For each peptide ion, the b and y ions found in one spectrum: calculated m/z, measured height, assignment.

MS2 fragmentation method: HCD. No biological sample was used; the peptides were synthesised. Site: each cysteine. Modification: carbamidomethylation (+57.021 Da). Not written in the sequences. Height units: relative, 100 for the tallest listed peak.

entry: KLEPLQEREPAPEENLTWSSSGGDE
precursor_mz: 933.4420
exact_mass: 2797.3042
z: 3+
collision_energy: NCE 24
mz_values: [148.060,242.186,263.087,320.109,371.229,377.130,464.162,551.194,638.226,646.354,759.402,823.923,824.306,880.944,925.353,937.486,988.010,1081.050,1124.566,1168.082,1211.598]
intensity_values: [55.0,8.0,33.0,13.0,20.0,34.0,38.0,35.0,63.0,67.0,12.0,17.0,45.0,30.0,17.0,75.0,100.0,91.0,53.0,29.0,19.0]
label: ["y1","b2","y2","y3","b3","y4","y5","y6","y7","b11^2","b13^2","b14^2","y8","b15^2","y9","b16^2","b17^2","b18^2","b19^2","b20^2","b21^2"]

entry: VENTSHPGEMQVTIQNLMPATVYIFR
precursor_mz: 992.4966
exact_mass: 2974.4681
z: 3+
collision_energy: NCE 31
mz_values: [175.119,229.118,483.774,598.335,668.300,705.820,798.451,883.412,939.954,966.541,1082.457,1097.581,1210.665,1309.584,1324.708,1410.632,1452.767,1523.716]
intensity_values: [12.0,6.0,8.0,5.0,13.0,6.0,7.0,4.0,8.0,100.0,11.0,35.0,9.0,13.0,15.0,9.0,8.0,5.0]
label: ["y1","b2","y8^2","y4","b6","b13^2","y6","b16^2","b17^2","y8","b10","y9","y10","b12","y11","b13","y12","b14"]

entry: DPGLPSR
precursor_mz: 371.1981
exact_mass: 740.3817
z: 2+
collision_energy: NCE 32
mz_values: [175.119,213.087,262.151,270.108,313.685,359.204,383.193,472.288,529.309,626.362]
intensity_values: [22.0,29.0,5.0,43.0,16.0,100.0,2.0,19.0,87.0,3.0]
label: ["y1","b2","y2","b3","y6^2","y3","b4","y4","y5","y6"]

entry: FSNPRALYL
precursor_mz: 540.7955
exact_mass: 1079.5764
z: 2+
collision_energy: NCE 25
mz_values: [132.102,235.108,295.165,349.151,366.724,393.716,423.745,467.261,475.248,602.305,635.388,673.342,732.440,786.426,846.483,933.515,949.489]
intensity_values: [32.0,28.0,58.0,10.0,2.0,12.0,8.0,3.0,30.0,4.0,4.0,5.0,100.0,94.0,71.0,41.0,63.0]
label: ["y1","b2","y2","b3","y6^2","b7^2","y7^2","y8^2","b8^2","b5","y5","b6","y6","b7","y7","y8","b8"]

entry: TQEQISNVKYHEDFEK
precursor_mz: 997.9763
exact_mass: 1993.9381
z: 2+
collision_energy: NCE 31
mz_values: [147.113,230.114,276.155,359.156,423.224,487.215,538.251,600.299,667.293,729.355,754.873,786.868,804.352,818.902,883.423,900.442,924.924,967.416,1095.510,1191.600,1194.579,1308.622,1328.659,1395.654,1457.702,1508.738,1572.729]
intensity_values: [10.0,100.0,18.0,41.0,55.0,62.0,44.0,34.0,23.0,6.0,6.0,19.0,55.0,24.0,63.0,21.0,43.0,60.0,67.0,23.0,21.0,25.0,20.0,99.0,7.0,29.0,7.0]
label: ["y1","b2","y2","b3","y3","b4","y4","b5","y5","b12^2","y12^2","b13^2","y6","y13^2","y14^2","b8","b15^2","y7","y8","b10","y9","y10","b11","y11","b12","y12","b13"]

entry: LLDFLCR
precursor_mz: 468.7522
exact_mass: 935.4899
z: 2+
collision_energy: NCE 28
mz_values: [175.119,227.175,335.150,342.202,448.234,595.302,710.329,823.413]
intensity_values: [3.0,17.0,4.0,7.0,9.0,20.0,100.0,19.0]
label: ["y1","b2","y2","b3","y3","y4","y5","y6"]

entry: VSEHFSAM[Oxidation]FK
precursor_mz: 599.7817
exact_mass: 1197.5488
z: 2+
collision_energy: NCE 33
mz_values: [147.113,187.108,294.181,441.217,442.210,453.209,506.731,512.254,550.247,599.286,600.278,687.310,746.354,758.347,883.413,905.382,1012.456,1052.451,1099.488]
intensity_values: [51.0,18.0,48.0,15.0,100.0,29.0,16.0,15.0,64.0,70.0,76.0,11.0,90.0,23.0,27.0,17.0,9.0,4.0,8.0]
label: ["y1","b2","y2","y3","y7^2","b4","y8^2","y4","y9^2","y5","b5","b6","y6","b7","y7","b8","y8","b9","y9"]

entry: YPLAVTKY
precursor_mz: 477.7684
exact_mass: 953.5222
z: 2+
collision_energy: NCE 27
mz_values: [182.081,261.123,310.176,347.710,374.207,387.231,396.237,411.224,445.245,510.292,544.313,581.329,645.361,694.413,773.456,791.466]
intensity_values: [11.0,16.0,7.0,2.0,5.0,2.0,100.0,9.0,5.0,9.0,4.0,23.0,3.0,23.0,4.0,17.0]
label: ["y1","b2","y2","y6^2","b3","b7^2","y7^2","y3","b4","y4","b5","y5","b6","y6","b7","y7"]

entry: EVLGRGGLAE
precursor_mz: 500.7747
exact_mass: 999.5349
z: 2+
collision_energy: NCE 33
mz_values: [148.060,219.098,229.118,386.719,602.326,659.347,669.368,772.431,782.452,853.489,871.500]
intensity_values: [55.0,28.0,16.0,2.0,8.0,46.0,4.0,100.0,13.0,11.0,3.0]
label: ["y1","y2","b2","y8^2","y6","y7","b7","y8","b8","b9","y9"]

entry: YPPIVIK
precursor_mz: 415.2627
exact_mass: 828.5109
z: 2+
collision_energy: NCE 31
mz_values: [147.113,260.197,261.123,285.205,333.731,359.265,471.260,472.349,569.402,570.329,666.455]
intensity_values: [16.0,14.0,12.0,11.0,79.0,19.0,2.0,6.0,100.0,1.0,37.0]
label: ["y1","y2","b2","y5^2","y6^2","y3","b4","y4","y5","b5","y6"]

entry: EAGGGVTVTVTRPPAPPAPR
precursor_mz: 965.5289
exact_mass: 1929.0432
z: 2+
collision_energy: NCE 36
mz_values: [175.119,201.087,258.108,272.172,315.130,343.209,372.151,440.262,471.220,530.307,537.314,572.267,579.841,608.352,630.365,671.336,679.899,705.404,730.423,772.384,779.957,802.457,808.468,836.978,865.489,901.008,958.558,1059.606,1128.601,1158.674,1259.722,1358.790,1393.743,1459.838,1658.886,1755.939]
intensity_values: [13.0,3.0,3.0,18.0,2.0,2.0,12.0,6.0,10.0,3.0,39.0,8.0,6.0,3.0,5.0,4.0,6.0,8.0,9.0,2.0,3.0,100.0,5.0,3.0,7.0,36.0,1.0,4.0,25.0,3.0,6.0,2.0,12.0,4.0,6.0,3.0]
label: ["y1","b2","b3","y2","b4","y3","b5","y4","b6","y10^2","y5","b7","y11^2","y6","y12^2","b8","y13^2","y7","y14^2","b9","y15^2","y8","y16^2","y17^2","y18^2","y19^2","y9","y10","b12","y11","y12","y13","b15","y14","b18","b19"]

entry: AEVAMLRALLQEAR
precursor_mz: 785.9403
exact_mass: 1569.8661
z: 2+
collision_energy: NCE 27
mz_values: [175.119,201.087,246.156,300.155,371.193,502.233,503.257,616.341,685.900,729.425,771.418,800.462,955.539,1068.623,1069.648,1196.682,1325.725,1396.762]
intensity_values: [21.0,6.0,64.0,8.0,10.0,4.0,5.0,9.0,100.0,5.0,8.0,13.0,11.0,7.0,4.0,7.0,52.0,17.0]
label: ["y1","b2","y2","b3","b4","b5","y4","y5","y12^2","y6","b7","y7","b9","b10","y9","b11","b12","b13"]

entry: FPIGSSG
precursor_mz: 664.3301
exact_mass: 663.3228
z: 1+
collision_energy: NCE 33
mz_values: [163.071,245.128,307.125,358.213,415.234,420.209,502.266,517.262]
intensity_values: [4.0,100.0,10.0,26.0,30.0,9.0,16.0,74.0]
label: ["y2","b2","y4","b3","b4","y5","b5","y6"]

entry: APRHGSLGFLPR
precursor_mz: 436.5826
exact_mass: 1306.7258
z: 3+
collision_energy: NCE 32
mz_values: [169.097,175.119,231.632,260.143,266.666,272.172,303.659,325.198,360.201,385.256,388.712,462.257,492.275,519.279,532.324,570.325,589.346,606.311,618.852,702.430,719.395,776.416,789.462,846.483,923.485]
intensity_values: [2.0,29.0,7.0,14.0,1.0,36.0,26.0,5.0,5.0,24.0,10.0,7.0,2.0,5.0,28.0,6.0,100.0,26.0,27.0,18.0,3.0,10.0,5.0,5.0,1.0]
label: ["b2","y1","b4^2","b5^2","y4^2","y2","b6^2","b3","b7^2","y3","b8^2","b4","y9^2","b5","y4","y10^2","y5","b6","y11^2","y6","b7","b8","y7","y8","b9"]